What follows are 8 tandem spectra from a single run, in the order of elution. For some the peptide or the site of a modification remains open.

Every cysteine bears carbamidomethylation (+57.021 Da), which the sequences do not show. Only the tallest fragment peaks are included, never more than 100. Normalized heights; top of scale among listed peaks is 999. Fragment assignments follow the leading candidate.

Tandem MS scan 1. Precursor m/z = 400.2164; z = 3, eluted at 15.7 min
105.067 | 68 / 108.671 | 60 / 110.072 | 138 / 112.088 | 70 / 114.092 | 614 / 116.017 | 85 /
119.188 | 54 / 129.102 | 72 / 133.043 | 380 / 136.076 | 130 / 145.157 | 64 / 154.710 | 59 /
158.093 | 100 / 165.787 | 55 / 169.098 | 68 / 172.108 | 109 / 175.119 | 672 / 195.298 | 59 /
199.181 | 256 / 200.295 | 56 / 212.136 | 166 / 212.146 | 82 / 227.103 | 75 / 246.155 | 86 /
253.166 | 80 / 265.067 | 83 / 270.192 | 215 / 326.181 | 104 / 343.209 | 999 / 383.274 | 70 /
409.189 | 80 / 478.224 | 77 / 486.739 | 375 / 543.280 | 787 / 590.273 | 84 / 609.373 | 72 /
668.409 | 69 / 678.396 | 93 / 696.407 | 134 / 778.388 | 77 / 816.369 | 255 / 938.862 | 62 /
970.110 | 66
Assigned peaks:
* 343.209 = y3
* 543.280 = y9++
* 175.119 = y1
* 133.043 = imm(C(cam))
* 486.739 = y8++
* 199.181 = a2
* 816.369 = y7
* 270.192 = internal LR
* 696.407 = b6
* 172.108 = y3++
* 326.181 = y3-NH3
* 158.093 = y1-NH3
* 678.396 = b6-H2O
* 246.155 = y2
* 590.273 = y5
* 478.224 = y8-NH3++
* 227.103 = internal PE
* 609.373 = b5
* 112.088 = imm(R-NH3)
* 383.274 = b3
* 668.409 = a6
* 169.098 = internal PA
Rank 1: LLRPESCPAR (confident)
Precursor mass error: -1.2 ppm | Explained intensity: 70%

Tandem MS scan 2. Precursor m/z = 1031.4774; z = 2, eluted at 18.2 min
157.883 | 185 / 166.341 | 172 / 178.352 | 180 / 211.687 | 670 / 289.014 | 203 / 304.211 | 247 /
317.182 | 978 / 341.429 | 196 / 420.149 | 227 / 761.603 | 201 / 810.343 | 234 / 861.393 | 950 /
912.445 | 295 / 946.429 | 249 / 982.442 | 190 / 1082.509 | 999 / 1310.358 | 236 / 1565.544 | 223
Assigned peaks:
* 1082.509 = y12
* 317.182 = y3
* 861.393 = y19++
* 912.445 = y10
* 946.429 = y21++
Rank 1: GLP[Oxidation]GPP[Oxidation]GSNGNP[Oxidation]GPP[Oxidation]GPSGSP[Oxidation]GK (unlikely)

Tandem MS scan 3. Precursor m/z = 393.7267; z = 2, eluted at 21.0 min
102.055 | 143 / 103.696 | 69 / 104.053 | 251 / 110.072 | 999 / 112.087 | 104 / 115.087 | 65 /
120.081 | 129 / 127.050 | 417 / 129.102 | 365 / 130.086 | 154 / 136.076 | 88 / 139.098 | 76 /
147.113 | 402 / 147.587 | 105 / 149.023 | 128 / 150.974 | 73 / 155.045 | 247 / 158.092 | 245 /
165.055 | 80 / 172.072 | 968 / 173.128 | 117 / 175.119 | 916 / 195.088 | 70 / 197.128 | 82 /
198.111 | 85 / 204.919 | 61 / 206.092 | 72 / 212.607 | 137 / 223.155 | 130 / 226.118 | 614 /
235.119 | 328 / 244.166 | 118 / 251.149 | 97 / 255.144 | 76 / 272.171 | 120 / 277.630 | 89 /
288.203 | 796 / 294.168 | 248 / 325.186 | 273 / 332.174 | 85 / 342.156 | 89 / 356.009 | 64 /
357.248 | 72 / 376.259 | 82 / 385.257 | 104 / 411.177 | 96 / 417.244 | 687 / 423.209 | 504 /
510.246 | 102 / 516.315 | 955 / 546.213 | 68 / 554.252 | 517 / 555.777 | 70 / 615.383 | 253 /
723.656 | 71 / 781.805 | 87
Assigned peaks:
* 172.072 = b2
* 516.315 = y4
* 175.119 = y1
* 288.203 = y2
* 417.244 = y3
* 615.383 = y5
* 155.045 = b2-NH3
* 158.092 = y1-NH3
* 102.055 = imm(E)
* 112.087 = imm(R-NH3)
Rank 1: GNVVELR (confident)
Precursor mass error: -0.9 ppm | Explained intensity: 40%

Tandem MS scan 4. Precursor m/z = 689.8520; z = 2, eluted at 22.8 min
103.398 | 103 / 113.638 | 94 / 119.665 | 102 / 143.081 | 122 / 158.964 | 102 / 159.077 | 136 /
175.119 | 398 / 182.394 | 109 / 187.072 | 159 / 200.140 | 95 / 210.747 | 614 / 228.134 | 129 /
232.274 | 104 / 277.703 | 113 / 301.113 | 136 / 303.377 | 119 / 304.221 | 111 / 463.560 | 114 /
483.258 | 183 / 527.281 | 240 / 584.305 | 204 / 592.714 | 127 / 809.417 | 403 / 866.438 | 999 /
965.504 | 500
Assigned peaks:
* 866.438 = y9
* 965.504 = y10
* 809.417 = y8
* 527.281 = y5
* 584.305 = y6
* 483.258 = y10++
* 187.072 = b2
* 159.077 = a2
* 301.113 = b4
* 228.134 = internal GGI
Rank 1: GEGGIVGPQGP[Oxidation]P[Oxidation]GPK (unlikely); or GEGGIVGPQGPP[Oxidation]GP[Oxidation]K (unlikely)
The fragments leave the site open.

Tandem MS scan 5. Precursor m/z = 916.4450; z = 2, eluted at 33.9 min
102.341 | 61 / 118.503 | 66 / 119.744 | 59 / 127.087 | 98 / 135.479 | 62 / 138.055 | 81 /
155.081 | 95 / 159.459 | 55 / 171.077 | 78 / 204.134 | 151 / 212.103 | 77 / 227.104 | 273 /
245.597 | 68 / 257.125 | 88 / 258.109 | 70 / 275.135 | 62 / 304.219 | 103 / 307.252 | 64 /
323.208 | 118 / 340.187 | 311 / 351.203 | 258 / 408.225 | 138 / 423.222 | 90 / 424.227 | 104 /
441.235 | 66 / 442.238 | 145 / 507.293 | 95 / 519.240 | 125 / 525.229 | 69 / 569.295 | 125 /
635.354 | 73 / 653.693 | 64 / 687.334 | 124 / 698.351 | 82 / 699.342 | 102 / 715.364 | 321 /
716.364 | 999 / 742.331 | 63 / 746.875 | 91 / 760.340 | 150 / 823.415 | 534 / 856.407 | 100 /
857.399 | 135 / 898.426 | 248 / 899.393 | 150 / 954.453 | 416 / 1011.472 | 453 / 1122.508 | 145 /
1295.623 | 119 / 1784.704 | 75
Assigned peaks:
* 823.415 = y18++
* 1011.472 = y11
* 954.453 = y10
* 351.203 = internal PGPV
* 204.134 = y2
* 1122.508 = y12-NH3
* 408.225 = internal PGPVG
* 857.399 = y9
* 519.240 = y5
* 687.334 = y7
* 1295.623 = y14
* 507.293 = internal PGPVGV
* 258.109 = internal AGE
* 525.229 = internal P[Oxidation]GPAGE
Rank 1: GEPGPVGVQGPP[Oxidation]GPAGEEGK (possible)

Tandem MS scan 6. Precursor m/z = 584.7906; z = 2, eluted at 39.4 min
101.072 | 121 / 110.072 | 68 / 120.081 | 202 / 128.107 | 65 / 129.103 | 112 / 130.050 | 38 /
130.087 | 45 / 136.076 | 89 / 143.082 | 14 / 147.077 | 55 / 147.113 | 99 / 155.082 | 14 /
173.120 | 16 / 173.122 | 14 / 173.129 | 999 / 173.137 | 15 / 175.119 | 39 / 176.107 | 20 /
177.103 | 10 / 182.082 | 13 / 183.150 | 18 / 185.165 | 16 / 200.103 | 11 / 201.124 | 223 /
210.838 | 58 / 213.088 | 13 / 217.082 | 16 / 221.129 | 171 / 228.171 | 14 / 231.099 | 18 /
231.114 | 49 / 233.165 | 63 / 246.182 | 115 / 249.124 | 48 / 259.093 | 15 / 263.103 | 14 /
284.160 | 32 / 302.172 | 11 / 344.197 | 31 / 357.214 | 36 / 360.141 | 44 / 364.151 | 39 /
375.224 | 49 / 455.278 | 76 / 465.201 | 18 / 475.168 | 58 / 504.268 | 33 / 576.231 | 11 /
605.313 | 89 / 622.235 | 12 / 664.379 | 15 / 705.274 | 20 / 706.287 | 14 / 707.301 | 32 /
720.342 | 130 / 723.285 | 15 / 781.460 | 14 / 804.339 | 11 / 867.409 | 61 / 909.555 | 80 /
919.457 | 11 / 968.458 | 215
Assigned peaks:
* 173.129 = a2
* 201.124 = b2
* 968.458 = y8
* 120.081 = imm(F)
* 221.129 = internal TF-CO
* 720.342 = y6
* 246.182 = y2
* 129.103 = y1-H2O
* 147.113 = y1
* 605.313 = y5
* 867.409 = y7
* 475.168 = internal DTEE
* 375.224 = y3
* 231.114 = internal TF-H2O
* 249.124 = internal TF
* 130.087 = y1-NH3
* 360.141 = internal TEE
* 364.151 = internal TFD
* 357.214 = y3-H2O
* 504.268 = y4
* 284.160 = b3-H2O
* 465.201 = internal TFDT
* 231.099 = internal TE
* 217.082 = internal DT
* 259.093 = internal EE
* 263.103 = internal FD
* 228.171 = y2-H2O
* 213.088 = internal TE-H2O
* 302.172 = b3
Rank 1: TVTFDTEEVK (confident)
Precursor mass error: +0.6 ppm | Explained intensity: 73%

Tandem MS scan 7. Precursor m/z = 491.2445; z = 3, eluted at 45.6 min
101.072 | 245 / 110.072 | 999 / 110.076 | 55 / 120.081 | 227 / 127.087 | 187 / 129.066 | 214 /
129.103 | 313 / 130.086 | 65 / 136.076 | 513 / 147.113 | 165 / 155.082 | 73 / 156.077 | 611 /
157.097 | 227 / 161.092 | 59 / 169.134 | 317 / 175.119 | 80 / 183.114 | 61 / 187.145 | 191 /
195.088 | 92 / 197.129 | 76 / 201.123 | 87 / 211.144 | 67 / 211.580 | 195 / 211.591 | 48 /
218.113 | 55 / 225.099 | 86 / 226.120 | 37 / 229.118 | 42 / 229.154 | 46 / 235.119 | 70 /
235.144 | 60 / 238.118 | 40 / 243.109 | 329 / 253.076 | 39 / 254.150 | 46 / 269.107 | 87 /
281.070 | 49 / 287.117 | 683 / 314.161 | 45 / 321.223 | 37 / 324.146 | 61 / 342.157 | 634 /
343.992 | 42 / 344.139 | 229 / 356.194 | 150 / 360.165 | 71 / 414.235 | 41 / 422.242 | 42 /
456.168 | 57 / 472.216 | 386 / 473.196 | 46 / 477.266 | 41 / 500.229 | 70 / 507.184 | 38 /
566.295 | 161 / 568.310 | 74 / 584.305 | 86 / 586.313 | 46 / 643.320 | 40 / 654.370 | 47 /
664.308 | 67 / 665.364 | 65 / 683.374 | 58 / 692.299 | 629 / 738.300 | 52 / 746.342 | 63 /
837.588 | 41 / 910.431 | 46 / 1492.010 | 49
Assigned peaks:
* 110.072 = imm(H)
* 692.299 = b6
* 156.077 = y1
* 136.076 = imm(Y)
* 472.216 = b4
* 243.109 = y2
* 169.134 = internal PV-CO
* 127.087 = internal GP-CO
* 566.295 = y5-H2O
* 356.194 = y3
* 201.123 = internal IS
* 584.305 = y5
* 225.099 = y2-H2O
* 197.129 = internal PV
* 155.082 = internal GP
* 500.229 = b9-H2O++
* 664.308 = a6
* 665.364 = y6-H2O
* 183.114 = internal IS-H2O
* 683.374 = y6
* 254.150 = internal GPV
* 229.118 = internal VE
Rank 1: RAEDYGPVEVISH (confident)
Precursor mass error: +0.9 ppm | Explained intensity: 49%

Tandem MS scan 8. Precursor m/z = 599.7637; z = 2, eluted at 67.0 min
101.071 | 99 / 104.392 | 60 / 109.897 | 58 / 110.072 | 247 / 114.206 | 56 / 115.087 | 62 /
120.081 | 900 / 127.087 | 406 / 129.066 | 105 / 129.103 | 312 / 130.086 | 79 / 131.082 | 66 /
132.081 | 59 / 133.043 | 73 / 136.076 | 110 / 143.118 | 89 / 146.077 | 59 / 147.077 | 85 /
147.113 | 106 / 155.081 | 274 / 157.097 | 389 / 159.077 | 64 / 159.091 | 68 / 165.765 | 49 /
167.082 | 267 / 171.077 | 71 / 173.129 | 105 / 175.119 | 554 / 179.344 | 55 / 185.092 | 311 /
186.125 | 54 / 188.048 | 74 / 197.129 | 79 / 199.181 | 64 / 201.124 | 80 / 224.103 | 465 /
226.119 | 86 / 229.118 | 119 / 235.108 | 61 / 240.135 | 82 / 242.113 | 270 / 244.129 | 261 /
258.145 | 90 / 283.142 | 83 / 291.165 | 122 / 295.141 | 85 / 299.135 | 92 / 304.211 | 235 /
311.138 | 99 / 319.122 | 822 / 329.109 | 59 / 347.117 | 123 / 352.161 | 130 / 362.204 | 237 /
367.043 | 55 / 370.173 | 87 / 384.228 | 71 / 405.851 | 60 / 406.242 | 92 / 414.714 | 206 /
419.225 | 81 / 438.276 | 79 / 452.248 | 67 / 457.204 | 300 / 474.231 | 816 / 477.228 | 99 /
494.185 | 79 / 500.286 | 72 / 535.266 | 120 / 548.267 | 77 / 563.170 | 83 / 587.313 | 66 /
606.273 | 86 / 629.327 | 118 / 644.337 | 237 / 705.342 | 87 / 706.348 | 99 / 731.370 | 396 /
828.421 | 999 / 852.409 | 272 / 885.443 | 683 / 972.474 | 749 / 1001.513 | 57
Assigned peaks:
* 120.081 = imm(F)
* 319.122 = a2
* 129.103 = y1-H2O
* 852.409 = y8
* 362.204 = y4
* 347.117 = b2
* 291.165 = y3
* 147.113 = y1
* 477.228 = y5
* 705.342 = y7
* 606.273 = y6
* 494.185 = b3
* 130.086 = y1-NH3
* 133.043 = a1
* 159.091 = imm(W)
* 329.109 = b2-H2O
* 186.125 = y2-H2O
Rank 1: CWFVEDASGK (confident)
Precursor mass error: +0.3 ppm | Explained intensity: 23%

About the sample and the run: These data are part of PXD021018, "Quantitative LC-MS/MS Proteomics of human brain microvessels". The material is from Homo sapiens. The sample: material: brain microvessels; extract: tryptic peptides (FASP). Enzyme used for proteolysis: trypsin. The fragmentation method was HCD, and the measurements were made on Q Exactive HF.